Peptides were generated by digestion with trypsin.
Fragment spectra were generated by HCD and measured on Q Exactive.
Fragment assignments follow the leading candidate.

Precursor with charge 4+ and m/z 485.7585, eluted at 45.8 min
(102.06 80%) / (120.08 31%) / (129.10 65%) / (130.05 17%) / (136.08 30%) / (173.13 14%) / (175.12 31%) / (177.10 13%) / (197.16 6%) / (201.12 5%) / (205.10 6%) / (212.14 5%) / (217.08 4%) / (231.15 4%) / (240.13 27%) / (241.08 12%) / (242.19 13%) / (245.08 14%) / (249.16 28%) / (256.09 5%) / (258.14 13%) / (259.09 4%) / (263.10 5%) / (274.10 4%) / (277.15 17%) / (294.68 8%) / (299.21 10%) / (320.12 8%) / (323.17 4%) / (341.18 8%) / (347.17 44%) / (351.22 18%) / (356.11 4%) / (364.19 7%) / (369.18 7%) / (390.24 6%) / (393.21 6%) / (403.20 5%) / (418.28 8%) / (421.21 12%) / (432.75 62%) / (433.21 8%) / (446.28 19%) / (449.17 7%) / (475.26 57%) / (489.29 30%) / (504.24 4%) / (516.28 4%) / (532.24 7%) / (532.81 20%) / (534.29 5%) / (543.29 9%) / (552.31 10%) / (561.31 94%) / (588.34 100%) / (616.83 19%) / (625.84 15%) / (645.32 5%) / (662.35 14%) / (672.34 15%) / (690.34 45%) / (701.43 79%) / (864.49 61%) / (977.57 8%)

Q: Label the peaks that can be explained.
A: 588.34 = y5; 102.06 = imm E; 701.43 = y6; 432.75 = y7^2; 864.49 = y7; 475.26 = y4; 690.34 = b6; 347.17 = y3; 175.12 = y1; 120.08 = imm F; 136.08 = imm Y; 489.29 = y8^2; 249.16 = int(LY-28); 240.13 = int(GSL-18); 532.81 = y9^2; 446.28 = b4; 616.83 = y11-18^2; 351.22 = y6^2; 277.15 = int(LY); 625.84 = y11^2; 672.34 = b6-18; 245.08 = int(DE); 173.13 = int(SL-28); 662.35 = a6; 258.14 = int(GSL); 242.19 = b2; 177.10 = int(GF-28); 241.08 = int(EE-18); 421.21 = int(GSLY); 552.31 = y10-18^2; 299.21 = b3; 543.29 = b5-18; 418.28 = a4; 320.12 = int(GFD); 294.68 = y5^2; 977.57 = y8; 433.21 = int(LGFD); 364.19 = int(SLY); 449.17 = int(GFDE); 205.10 = int(GF); 390.24 = int(LYI); 201.12 = int(SL); 263.10 = int(FD); 256.09 = int(EGS-18); 217.08 = int(DE-28); 274.10 = int(EGS); 259.09 = int(EE)

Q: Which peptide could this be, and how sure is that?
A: KLGFDEEGSLYILKGDR [99%]

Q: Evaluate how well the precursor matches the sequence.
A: The mass error is -0.1 ppm, as the calculated m/z is 485.7585.